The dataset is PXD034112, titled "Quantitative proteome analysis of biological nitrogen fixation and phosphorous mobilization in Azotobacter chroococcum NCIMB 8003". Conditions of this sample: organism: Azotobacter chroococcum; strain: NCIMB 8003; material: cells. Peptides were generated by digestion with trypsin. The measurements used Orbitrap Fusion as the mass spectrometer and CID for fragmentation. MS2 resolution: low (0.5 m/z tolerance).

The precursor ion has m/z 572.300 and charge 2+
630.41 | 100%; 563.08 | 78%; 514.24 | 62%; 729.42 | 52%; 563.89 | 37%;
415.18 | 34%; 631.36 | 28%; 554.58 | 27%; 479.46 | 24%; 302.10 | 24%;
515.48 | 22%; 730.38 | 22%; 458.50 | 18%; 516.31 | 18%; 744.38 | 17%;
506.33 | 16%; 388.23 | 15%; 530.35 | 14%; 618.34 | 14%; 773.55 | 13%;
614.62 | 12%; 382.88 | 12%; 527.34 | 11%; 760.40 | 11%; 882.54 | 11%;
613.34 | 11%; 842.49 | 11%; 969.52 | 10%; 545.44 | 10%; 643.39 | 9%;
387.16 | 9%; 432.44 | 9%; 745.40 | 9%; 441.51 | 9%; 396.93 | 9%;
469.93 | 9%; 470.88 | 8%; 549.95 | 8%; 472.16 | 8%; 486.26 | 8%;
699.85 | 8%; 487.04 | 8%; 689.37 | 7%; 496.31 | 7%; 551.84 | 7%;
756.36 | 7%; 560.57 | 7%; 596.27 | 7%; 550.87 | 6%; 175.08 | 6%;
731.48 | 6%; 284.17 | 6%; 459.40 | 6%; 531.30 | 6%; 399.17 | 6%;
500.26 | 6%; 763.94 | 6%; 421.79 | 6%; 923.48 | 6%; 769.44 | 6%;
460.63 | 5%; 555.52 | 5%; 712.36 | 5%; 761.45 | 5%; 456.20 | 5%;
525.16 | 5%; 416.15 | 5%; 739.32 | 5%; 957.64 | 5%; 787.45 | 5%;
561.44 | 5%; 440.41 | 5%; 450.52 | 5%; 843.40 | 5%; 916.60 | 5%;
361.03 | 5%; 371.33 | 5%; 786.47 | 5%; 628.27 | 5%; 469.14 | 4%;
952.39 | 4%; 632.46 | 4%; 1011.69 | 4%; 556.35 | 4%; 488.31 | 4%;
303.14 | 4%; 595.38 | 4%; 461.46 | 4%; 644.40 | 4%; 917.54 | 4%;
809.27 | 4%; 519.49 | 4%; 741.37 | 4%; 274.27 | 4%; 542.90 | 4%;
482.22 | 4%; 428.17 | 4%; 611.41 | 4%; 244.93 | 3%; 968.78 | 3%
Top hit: DADLVNQNVR (very high)
Modifications: none
Formula: C46H78N16O18
Theoretical neutral mass: 1142.5680 Da
Bond coverage: 8 of 9
Residues the ladder does not order: D1-A2
Fragment annotation: 175.08 y1 | 274.27 y2 | 284.17 b3-H2O | 302.10 b3 | 387.16 a4 | 388.23 y3 | 415.18 b4 | 416.15 b4 isotope | 479.46 y8²⁺ | 486.26 a5 | 496.31 b5-H2O | 514.24 b5 | 516.31 y4 | 563.08 precursor-H2O²⁺ | 613.34 y5-NH3 | 628.27 b6 | 630.41 y5 | 631.36 y5 isotope | 712.36 y6-NH3 | 729.42 y6 | 730.38 y6 isotope | 739.32 b7-NH3 | 756.36 b7 | 842.49 y7 | 843.40 y7 isotope | 952.39 b9-NH3 | 969.52 b9